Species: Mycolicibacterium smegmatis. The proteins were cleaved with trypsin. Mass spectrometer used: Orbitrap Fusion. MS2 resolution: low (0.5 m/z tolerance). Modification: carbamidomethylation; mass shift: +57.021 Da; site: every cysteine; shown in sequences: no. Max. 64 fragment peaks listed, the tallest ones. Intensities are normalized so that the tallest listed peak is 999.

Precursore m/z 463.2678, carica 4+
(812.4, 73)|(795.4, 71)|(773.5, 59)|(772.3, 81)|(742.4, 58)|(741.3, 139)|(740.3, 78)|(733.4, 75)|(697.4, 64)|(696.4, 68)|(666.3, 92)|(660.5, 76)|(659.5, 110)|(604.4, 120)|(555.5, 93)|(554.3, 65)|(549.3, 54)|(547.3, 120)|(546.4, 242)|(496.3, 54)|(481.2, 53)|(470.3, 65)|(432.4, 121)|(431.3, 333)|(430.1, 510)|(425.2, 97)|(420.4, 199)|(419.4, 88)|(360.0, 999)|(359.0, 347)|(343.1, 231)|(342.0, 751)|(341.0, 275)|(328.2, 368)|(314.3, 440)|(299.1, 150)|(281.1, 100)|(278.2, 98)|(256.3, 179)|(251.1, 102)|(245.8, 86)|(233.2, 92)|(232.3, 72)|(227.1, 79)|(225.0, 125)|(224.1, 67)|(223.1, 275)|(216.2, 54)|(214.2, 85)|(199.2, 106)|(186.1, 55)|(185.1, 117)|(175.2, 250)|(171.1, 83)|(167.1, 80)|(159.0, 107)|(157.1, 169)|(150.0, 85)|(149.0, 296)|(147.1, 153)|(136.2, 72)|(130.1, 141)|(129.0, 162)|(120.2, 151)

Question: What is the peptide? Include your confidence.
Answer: VVSRPEPELALLDAGKR
Certainty: 99%

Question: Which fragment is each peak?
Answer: 175.2 [y1], 360.0 [y3], 216.2 [y4^2], 546.4 [y5], 659.5 [y6], 772.3 [y7], 199.2 [b2], 157.1 [y1-H2O], 425.2 [b4-NH3]

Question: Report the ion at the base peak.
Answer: At m/z 360.0 the ion is y3, which denotes the last 3 residues (GKR), charge 1+.

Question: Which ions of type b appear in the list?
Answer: b2.

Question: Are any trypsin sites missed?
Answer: 1 found, after K16.